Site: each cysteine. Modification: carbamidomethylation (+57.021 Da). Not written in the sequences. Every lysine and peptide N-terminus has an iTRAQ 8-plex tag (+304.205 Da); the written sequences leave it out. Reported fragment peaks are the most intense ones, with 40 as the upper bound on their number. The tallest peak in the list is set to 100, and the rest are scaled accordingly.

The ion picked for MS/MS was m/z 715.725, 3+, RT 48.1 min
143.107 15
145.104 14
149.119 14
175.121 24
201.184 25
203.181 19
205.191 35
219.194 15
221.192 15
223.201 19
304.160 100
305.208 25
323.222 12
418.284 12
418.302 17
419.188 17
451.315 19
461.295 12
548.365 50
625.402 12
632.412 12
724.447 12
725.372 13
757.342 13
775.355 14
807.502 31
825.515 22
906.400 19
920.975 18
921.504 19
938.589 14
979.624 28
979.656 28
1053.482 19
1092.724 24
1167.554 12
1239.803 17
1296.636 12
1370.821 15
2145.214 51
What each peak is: 175.12 (y1); 304.16 (y2); 419.19 (y3); 775.36 (y6); 906.40 (y7); 1053.48 (y8); 418.30 (b1); 979.62 (b3); 1092.72 (b4); 1239.80 (b5); 1370.82 (b6); 921.50 (b10^2); 757.34 (y6-H2O)
Call: LKEIFMQVEDER
ID confidence: firm
Modifications: only the fixed ones
Calculated monoisotopic mass: 2144.1761 Da
Cleavages seen: 8 of 11
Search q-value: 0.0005
Protein match: Myosin heavy chain 10 (MYH10, A0ABI7Z1Y0)
Protein's organism: Felis catus
Order taken from the database: K2-E3, Q7-E9

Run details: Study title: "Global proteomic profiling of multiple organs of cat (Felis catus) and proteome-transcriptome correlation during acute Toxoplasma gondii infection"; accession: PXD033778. The sample was obtained from Felis catus. Sample details: time: 7 days post-infection. The protease used was trypsin. MS instrument: TripleTOF 5600.